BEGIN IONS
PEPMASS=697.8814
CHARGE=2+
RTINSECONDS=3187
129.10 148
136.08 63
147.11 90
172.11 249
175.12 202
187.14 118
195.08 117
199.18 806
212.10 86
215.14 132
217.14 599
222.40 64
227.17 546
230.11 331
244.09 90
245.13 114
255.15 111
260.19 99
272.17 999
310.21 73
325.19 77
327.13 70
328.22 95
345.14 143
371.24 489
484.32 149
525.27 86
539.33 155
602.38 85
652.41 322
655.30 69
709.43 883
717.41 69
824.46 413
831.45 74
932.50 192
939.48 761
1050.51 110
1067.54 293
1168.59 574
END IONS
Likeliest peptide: LLTQDDGPALVPR (0.99)
Modified residues: none | Theoretical neutral mass: 1393.7565 Da | Precursor error: -5.9 ppm | Share of listed intensity explained: 78% | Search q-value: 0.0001 | Source protein: Iron-sulfur cluster assembly factor IBA57, mitochondrial (Iba57, Q8CAK1) | Residues: 199-211 | Protein's organism: Mus musculus | Observed mass: 1393.748 Da
Fragment annotation: y1 = 175.12; LT-CO internal = 187.14; a2 = 199.18; TQ-H2O internal = 212.10; LT internal = 215.14; b2 = 227.17; TQ internal = 230.11; QD internal = 244.09; y2-NH3 = 255.15; y2 = 272.17; b3-H2O = 310.21; TQD-H2O internal = 327.13; b3 = 328.22; TQD internal = 345.14; y3 = 371.24; y4 = 484.32; y10-H2O^2+ = 525.27; y6 = 652.41; y7 = 709.43; y8 = 824.46; y9 = 939.48; y10-NH3 = 1050.51; y10 = 1067.54; y11 = 1168.59

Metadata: organism=Mus musculus. Recorded for this sample: material: male germ cells; fraction: fraction 2. Protease for the digest: trypsin. Data were collected with HCD fragmentation on Q Exactive HF.